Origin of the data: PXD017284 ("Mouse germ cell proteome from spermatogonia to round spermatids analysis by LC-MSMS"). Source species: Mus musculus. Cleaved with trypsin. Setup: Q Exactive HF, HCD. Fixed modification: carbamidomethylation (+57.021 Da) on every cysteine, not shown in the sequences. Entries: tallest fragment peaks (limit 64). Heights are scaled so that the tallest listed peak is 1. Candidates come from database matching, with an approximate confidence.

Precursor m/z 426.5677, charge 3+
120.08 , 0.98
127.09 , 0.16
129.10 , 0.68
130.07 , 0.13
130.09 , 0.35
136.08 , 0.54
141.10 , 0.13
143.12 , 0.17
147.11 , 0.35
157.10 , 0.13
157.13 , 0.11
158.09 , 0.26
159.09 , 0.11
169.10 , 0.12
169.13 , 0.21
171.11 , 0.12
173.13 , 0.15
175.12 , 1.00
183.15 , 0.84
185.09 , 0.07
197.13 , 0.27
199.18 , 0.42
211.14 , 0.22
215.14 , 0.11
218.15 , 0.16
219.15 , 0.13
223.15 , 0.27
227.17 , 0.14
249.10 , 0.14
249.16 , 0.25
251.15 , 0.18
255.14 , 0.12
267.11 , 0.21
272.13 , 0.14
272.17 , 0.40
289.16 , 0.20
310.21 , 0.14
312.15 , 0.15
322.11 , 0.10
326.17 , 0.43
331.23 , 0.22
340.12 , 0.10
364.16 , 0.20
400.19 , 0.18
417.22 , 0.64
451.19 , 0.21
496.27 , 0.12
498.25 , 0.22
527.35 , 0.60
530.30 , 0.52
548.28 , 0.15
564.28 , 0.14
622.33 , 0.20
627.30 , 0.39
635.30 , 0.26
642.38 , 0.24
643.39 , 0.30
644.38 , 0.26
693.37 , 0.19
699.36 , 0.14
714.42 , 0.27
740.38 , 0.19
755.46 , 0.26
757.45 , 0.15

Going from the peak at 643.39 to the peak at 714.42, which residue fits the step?
Observed difference: 71.03. Matching residue: alanine (A). Residue mass: 71.04.

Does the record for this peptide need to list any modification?
No, there is none to report.

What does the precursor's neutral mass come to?
1276.681 Da, which is the difference m/z − 1.00728 multiplied by 3.

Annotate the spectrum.
y1 +R (175.12) | y2 +N (289.16) | y3 +Q (417.22) | y4 +L (530.30) | y5 +I (643.39) | y6 +A (714.42) | b2 +SP (185.09) | b4 +EH (451.19) | b5 +I (564.28) | y1-NH3 (158.09) | y2-NH3 (272.13) | y3-NH3 (400.19) | a2 (157.10) | PEH internal (364.16) | PEHIA internal (548.28)

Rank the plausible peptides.
1. SPEHIAILQNR 0.99

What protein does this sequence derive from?
LEK1 (Cenpf, Q155P7), residues 827 to 837.